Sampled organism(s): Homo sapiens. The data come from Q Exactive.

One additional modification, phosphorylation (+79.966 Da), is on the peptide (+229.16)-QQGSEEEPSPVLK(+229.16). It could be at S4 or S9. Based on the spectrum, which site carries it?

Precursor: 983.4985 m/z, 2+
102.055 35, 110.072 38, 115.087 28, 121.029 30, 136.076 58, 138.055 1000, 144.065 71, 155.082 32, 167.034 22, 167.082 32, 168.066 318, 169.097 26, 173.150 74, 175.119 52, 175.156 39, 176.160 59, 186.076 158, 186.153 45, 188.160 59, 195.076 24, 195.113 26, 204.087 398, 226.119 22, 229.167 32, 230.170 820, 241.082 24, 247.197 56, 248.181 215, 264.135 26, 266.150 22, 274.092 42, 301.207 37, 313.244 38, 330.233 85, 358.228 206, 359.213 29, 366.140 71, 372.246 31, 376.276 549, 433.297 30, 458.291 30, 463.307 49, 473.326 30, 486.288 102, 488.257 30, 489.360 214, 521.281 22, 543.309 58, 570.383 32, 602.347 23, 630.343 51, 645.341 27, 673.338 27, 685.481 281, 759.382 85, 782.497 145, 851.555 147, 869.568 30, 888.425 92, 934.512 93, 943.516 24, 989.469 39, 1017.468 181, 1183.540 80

The site is S9: (+229.16)-QQGSEEEPS(+79.97)PVLK(+229.16). b(5) at 759.382, b(6) at 888.425 and b(7) at 1017.468 can be explained by S9 but not by S4.

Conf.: almost certain
Identified fragments: 230.170 -> cleaved tag | 376.276 -> y(1) | 685.481 -> y(4) | 489.360 -> y(2) | 358.228 -> b(1) | 1017.468 -> b(7) | 851.555 -> y(6)-H3PO4 | 486.288 -> b(2) | 934.512 -> prec-H3PO4++ | 888.425 -> b(6) | 330.233 -> a(1) | 759.382 -> b(5) | 1183.540 -> b(9)-H3PO4 | 543.309 -> b(3) | 630.343 -> b(4) | 989.469 -> a(7) | 102.055 -> immonium E | 458.291 -> a(2) | 602.347 -> a(4)